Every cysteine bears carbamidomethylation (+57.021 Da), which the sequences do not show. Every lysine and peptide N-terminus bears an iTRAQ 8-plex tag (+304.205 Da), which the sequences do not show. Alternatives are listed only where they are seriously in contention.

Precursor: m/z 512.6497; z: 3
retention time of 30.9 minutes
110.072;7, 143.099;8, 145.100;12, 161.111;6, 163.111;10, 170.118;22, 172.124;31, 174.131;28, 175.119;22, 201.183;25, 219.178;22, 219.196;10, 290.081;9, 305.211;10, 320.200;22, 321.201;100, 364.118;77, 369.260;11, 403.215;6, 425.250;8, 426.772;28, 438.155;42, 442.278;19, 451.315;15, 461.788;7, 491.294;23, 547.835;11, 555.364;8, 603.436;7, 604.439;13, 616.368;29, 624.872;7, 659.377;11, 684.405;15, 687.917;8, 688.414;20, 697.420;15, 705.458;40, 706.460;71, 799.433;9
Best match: KDEIPGLR
Estimated probability: 0.99
PTMs: only the fixed ones
Molecular formula: C54[13C]14H118N18[15N]2O19
Monoisotopic mass: 1534.9293 Da
Error: -1.3 ppm
Matched intensity: 24%
Bond coverage: 6 of 7
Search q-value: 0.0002
Precursor neutral mass: 1534.927 Da
Residues the ladder does not order: P5-G6
Peak assignments: y1 (175.12), intact tag (305.21), b1++ (369.26), y4-NH3 (425.25), b2++ (426.77), y4 (442.28), b3++ (491.29), b4++ (547.84), y5 (555.36), b6-NH3++ (616.37), b6++ (624.87), y6 (684.41), y7 (799.43)

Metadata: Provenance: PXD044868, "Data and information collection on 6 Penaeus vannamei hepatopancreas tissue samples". Species of origin: Penaeus vannamei. Conditions of this sample: material: hepatopancreas; treatment: white spot syndrome virus infection; time: 12 h post infection. Protein digestion was performed with trypsin. The measurements were made on Q Exactive HF.